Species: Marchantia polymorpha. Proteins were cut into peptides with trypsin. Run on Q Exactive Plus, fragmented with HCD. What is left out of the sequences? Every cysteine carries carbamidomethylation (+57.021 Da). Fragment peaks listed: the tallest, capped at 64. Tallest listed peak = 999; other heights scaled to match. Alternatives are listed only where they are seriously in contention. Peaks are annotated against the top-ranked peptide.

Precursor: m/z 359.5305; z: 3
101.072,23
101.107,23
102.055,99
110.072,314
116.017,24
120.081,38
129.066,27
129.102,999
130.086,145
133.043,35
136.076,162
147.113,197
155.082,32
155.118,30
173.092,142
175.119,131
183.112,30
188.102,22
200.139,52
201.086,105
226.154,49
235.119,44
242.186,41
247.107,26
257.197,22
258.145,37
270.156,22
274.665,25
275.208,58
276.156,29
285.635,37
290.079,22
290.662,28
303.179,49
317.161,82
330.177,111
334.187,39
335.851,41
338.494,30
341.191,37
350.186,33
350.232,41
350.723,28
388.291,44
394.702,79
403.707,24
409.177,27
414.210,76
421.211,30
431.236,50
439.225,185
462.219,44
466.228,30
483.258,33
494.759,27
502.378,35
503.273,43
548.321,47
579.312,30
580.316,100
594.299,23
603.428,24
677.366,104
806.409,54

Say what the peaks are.
101.11 = immonium K, 102.06 = immonium E, 129.10 = y1-H2O, 130.09 = y1-NH3, 133.04 = immonium C(cam), 147.11 = y1, 183.11 = b2-NH3, 200.14 = b2, 257.20 = y2-H2O, 274.67 = y4++, 275.21 = y2, 330.18 = y5-H2O++, 335.85 = y8+++, 388.29 = y3, 394.70 = y6-H2O++, 403.71 = y6++, 439.23 = y7++, 494.76 = y8-NH3++, 503.27 = y8++, 548.32 = y4, 677.37 = y5, 806.41 = y6

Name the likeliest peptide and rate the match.
AKAEECLKK [almost certain]